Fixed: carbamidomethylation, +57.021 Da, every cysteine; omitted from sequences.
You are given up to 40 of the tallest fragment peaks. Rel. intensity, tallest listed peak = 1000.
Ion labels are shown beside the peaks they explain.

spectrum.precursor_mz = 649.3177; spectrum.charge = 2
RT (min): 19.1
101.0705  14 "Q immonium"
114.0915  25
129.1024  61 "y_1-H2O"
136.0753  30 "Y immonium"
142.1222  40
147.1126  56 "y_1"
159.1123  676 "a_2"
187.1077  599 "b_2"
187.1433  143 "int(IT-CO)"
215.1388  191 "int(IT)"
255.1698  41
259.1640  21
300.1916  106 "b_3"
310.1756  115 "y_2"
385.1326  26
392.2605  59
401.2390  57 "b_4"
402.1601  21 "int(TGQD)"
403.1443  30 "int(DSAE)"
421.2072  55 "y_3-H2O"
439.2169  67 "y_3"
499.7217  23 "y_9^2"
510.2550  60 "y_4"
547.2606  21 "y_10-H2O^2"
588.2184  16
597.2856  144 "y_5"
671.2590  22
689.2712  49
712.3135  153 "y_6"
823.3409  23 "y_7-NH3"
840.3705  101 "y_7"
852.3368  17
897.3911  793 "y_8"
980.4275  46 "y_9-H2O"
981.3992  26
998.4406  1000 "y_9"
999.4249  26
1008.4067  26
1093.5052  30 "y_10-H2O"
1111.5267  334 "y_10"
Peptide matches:
  SVITGQDSAEYK [99%]
Modified residues: none; Precursor error: +0.8 ppm; Matched intensity: 93%; Protein: Coatomer subunit epsilon (SMACR_02690, A0A8S9A5W7); Residues: 249-260; Cleavage: one end was not made by the enzyme

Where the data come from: Derived from Sordaria macrospora. Experimental condition: strain: R19027 (wild type); genotype: wild type; genome: PRJNA391581; material: mycelium; time: 7 days; medium: BMM liquid medium; method: trypsin digestion, pH 8. Digestion enzyme: trypsin.